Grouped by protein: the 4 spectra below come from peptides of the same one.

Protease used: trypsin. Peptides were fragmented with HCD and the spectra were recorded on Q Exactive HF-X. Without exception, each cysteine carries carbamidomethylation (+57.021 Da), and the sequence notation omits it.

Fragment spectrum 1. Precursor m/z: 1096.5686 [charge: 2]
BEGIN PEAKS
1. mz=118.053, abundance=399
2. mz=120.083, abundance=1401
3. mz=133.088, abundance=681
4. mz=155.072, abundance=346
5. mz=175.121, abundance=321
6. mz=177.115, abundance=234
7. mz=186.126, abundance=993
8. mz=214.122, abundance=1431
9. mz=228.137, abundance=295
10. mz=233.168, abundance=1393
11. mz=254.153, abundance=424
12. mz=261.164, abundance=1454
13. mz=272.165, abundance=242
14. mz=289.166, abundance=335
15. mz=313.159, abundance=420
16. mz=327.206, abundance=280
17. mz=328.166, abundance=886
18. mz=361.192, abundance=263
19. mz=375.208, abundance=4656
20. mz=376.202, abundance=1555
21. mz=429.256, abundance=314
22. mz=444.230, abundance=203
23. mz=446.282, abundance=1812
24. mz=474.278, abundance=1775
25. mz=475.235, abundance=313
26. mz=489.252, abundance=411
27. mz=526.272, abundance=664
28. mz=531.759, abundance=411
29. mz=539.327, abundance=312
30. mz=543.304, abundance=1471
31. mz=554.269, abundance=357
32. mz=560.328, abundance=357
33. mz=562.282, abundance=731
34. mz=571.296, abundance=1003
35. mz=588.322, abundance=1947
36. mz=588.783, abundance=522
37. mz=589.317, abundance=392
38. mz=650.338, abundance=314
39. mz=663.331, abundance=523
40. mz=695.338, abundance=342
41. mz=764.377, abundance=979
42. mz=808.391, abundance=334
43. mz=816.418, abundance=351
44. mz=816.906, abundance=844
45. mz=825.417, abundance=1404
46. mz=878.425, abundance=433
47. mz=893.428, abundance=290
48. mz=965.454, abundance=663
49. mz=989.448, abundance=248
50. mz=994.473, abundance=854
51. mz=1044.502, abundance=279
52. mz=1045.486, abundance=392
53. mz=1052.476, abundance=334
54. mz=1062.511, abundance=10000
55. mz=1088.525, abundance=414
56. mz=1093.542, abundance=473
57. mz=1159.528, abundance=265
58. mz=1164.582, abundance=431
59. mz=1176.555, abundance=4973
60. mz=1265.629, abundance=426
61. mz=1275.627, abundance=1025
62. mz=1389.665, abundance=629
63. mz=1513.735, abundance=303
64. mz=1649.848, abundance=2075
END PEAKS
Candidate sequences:
1) LWSRFLNVNPSNTTWSNR	99%
What each peak is: 120.083 imm. F, 175.121 y1, 186.126 internal NV-CO, 214.122 internal NV, 228.137 internal LN, 233.168 internal FL-CO, 261.164 internal FL, 289.166 y2, 327.206 internal LNV, 328.166 internal NVN, 375.208 internal FLN, 376.202 y3, 474.278 internal FLNV, 531.759 y9 2+, 562.282 y4, 588.783 y10 2+, 663.331 y5, 695.338 y12 2+, 764.377 y6, 816.418 y14-H2O 2+, 816.906 y14-NH3 2+, 825.417 y14 2+, 878.425 y7, 965.454 y8, 1044.502 y9-H2O, 1045.486 y9-NH3, 1062.511 y9, 1159.528 y10-NH3, 1176.555 y10, 1275.627 y11, 1389.665 y12

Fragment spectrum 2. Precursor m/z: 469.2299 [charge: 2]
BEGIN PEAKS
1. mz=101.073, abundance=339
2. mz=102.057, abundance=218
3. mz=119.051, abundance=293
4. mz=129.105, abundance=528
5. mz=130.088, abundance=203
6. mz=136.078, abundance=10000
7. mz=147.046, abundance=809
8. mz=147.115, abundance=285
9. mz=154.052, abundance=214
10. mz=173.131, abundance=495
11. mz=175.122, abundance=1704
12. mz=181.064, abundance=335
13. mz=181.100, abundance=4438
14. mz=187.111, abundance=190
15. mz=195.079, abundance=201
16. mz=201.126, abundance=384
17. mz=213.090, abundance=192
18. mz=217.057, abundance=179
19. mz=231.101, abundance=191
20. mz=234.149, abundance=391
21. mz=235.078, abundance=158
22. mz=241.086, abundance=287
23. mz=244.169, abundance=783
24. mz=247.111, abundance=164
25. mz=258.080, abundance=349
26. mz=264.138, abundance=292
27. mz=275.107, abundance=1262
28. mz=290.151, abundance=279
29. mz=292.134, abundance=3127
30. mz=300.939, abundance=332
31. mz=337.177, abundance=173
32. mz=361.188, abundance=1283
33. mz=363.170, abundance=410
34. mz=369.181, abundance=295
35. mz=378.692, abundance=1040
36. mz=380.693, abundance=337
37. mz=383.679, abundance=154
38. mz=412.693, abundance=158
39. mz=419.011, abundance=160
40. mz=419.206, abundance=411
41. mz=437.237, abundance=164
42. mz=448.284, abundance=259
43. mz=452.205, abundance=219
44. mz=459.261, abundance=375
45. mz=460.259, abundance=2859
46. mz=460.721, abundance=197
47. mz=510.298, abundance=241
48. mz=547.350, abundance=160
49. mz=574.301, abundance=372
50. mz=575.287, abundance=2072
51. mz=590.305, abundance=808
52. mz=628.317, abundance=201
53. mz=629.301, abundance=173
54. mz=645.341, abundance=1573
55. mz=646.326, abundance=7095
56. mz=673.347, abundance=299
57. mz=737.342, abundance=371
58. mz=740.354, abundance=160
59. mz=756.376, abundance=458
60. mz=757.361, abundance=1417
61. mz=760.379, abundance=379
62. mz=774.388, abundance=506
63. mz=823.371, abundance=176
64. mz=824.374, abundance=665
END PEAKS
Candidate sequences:
1) YQAN[+0.9840]VADR	99%
What each peak is: 101.073 imm. Q, 136.078 imm. Y, 175.122 y1, 264.138 a2, 275.107 b2-NH3, 290.151 y2, 292.134 b2, 361.188 y3, 363.170 b3, 378.692 y7-H2O 2+, 460.259 y4, 460.721 precursor-NH3 2+, 575.287 y5, 628.317 y6-H2O, 629.301 y6-NH3, 646.326 y6, 756.376 y7-H2O, 757.361 y7-NH3, 774.388 y7

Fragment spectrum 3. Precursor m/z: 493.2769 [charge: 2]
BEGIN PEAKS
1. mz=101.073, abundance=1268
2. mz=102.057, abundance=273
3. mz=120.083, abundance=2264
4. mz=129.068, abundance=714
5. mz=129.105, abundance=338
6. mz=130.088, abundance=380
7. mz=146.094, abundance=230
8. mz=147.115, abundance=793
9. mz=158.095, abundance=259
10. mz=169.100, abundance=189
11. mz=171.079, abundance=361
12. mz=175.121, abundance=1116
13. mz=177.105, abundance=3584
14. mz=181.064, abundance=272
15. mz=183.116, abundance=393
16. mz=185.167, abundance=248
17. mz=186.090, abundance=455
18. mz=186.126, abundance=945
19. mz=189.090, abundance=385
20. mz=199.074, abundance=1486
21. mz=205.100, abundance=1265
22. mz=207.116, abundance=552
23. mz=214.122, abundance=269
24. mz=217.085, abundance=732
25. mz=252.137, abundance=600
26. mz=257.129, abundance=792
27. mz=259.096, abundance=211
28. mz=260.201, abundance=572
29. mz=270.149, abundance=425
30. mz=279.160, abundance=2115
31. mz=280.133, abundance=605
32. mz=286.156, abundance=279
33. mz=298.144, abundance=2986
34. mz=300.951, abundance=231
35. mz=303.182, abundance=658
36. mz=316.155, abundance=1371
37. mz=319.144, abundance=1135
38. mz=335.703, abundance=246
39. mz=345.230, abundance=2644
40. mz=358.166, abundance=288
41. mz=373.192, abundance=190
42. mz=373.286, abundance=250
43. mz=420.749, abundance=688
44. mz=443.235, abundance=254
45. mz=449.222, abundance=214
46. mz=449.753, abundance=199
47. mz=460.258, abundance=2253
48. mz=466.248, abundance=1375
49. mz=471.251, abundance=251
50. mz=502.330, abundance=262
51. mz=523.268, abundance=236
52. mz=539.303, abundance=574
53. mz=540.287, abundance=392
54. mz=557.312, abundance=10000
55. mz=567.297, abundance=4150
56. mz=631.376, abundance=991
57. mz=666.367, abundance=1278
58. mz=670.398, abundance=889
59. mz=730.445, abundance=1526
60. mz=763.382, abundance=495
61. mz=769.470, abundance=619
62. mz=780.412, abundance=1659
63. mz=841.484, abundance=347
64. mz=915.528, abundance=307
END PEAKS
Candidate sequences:
1) ESVLPN[+0.9840]AVR	99%
What each peak is: 102.057 a1, 158.095 y1-NH3, 175.121 y1, 189.090 a2, 199.074 b2-H2O, 217.085 b2, 279.160 y5 2+, 298.144 b3-H2O, 316.155 b3, 335.703 y6 2+, 345.230 y3, 443.235 y4-NH3, 460.258 y4, 540.287 y5-NH3, 557.312 y5, 670.398 y6, 769.470 y7

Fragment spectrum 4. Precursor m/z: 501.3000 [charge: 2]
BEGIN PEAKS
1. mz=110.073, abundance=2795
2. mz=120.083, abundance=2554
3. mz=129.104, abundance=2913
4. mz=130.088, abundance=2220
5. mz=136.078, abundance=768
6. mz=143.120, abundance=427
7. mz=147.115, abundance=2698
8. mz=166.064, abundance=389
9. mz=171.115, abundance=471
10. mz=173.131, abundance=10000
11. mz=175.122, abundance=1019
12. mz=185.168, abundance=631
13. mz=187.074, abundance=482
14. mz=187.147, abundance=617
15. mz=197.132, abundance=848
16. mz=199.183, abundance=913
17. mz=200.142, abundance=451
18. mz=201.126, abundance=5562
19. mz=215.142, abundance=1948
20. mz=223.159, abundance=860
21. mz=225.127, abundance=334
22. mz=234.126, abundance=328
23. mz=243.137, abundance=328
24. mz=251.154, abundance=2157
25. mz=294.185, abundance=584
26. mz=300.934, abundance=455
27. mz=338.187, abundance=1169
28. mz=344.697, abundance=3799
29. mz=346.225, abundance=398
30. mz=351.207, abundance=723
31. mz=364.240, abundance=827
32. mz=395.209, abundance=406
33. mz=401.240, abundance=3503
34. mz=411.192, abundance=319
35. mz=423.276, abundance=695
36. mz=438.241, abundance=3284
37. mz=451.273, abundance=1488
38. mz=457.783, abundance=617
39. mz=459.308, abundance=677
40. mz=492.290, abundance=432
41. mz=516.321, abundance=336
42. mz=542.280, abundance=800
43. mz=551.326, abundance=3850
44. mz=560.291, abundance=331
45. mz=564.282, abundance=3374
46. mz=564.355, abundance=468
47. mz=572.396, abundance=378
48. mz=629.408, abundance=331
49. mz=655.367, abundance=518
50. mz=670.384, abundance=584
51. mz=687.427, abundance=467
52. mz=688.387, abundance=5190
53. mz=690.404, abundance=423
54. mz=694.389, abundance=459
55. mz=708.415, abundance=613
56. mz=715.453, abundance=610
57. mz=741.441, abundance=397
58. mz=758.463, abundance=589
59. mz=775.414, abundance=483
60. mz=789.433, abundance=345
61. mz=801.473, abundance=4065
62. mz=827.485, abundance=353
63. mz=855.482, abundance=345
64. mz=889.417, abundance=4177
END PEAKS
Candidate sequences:
1) SLLHLSGFK	99%
What each peak is: 110.073 imm. H, 120.083 imm. F, 129.104 y1-H2O, 130.088 y1-NH3, 147.115 y1, 173.131 a2, 201.126 b2, 223.159 internal LH-CO, 251.154 internal LH, 294.185 y2, 338.187 internal HLS, 344.697 y6 2+, 351.207 y3, 364.240 internal LLH, 395.209 internal HLSG, 401.240 y7 2+, 423.276 a4, 438.241 y4, 451.273 b4, 457.783 y8 2+, 492.290 precursor-H2O 2+, 551.326 y5, 564.355 b5, 688.387 y6, 690.404 b7-H2O, 708.415 b7, 801.473 y7, 827.485 a8, 855.482 b8

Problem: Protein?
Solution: Transketolase (tkt, A0A1D2K664, Brochothrix thermosphacta).

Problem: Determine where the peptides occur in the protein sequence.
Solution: LWSRFLNVNPSNTTWSNR (42-59), SLLHLSGFK (75-83), YQANVADR (295-302), ESVLPNAVR (599-607).

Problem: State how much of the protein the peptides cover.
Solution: Coverage 7% (44/663 residues).